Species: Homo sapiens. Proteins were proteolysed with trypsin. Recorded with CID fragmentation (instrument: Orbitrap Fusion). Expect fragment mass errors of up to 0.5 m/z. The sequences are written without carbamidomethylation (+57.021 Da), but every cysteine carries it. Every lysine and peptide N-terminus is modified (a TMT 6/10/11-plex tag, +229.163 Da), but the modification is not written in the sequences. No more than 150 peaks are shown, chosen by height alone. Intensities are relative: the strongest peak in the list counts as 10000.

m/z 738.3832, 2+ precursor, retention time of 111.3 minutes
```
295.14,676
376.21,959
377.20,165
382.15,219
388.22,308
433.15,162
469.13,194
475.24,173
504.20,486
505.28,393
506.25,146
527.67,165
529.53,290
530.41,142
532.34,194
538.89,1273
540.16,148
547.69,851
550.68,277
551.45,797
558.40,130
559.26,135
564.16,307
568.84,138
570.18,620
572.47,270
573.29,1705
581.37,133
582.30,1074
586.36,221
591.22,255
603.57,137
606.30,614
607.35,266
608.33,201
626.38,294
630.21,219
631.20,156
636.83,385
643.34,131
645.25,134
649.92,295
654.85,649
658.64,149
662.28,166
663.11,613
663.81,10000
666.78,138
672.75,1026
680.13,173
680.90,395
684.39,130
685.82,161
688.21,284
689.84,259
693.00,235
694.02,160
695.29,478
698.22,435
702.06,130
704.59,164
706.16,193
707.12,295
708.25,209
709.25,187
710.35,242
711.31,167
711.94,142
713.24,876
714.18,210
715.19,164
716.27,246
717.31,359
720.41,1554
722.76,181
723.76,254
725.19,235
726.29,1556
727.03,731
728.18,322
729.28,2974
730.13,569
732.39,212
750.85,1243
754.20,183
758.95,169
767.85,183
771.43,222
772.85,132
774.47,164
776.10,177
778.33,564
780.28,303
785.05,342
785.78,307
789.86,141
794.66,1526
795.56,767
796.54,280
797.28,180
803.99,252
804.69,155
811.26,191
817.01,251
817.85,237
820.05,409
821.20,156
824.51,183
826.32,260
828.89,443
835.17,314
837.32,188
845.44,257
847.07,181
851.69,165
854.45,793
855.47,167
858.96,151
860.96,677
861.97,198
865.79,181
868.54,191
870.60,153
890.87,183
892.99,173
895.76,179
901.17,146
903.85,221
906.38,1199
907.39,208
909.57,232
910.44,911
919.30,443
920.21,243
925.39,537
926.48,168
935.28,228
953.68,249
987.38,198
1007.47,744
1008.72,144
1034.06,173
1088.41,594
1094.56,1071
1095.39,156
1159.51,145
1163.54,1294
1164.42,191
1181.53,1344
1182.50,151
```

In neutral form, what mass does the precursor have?
1474.752 Da = 2 × (m/z − 1.00728).

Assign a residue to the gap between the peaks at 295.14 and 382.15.
Taking the difference yields 87.01, in agreement with serine (S), residue mass 87.03.

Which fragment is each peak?
y2 = 295.14, y3 = 382.15, y5 = 570.18, y6 = 698.22, y9 = 925.39, y10 = 1088.41, b2 = 388.22, b4 = 608.33, b6 = 778.33, b7 = 906.38, b8 = 1007.47, b9 = 1094.56, b10 = 1181.53, b10-18 = 1163.54, p-18^2 = 729.28, y9 isotope = 926.48, b9 isotope = 1095.39, b10-18 isotope = 1164.42, b10 isotope = 1182.50

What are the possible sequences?
SAYGGLQTSSYL [high, 99%]

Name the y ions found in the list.
y2, y3, y5, y6, y9 and y10.

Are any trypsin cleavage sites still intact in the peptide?
No site was missed.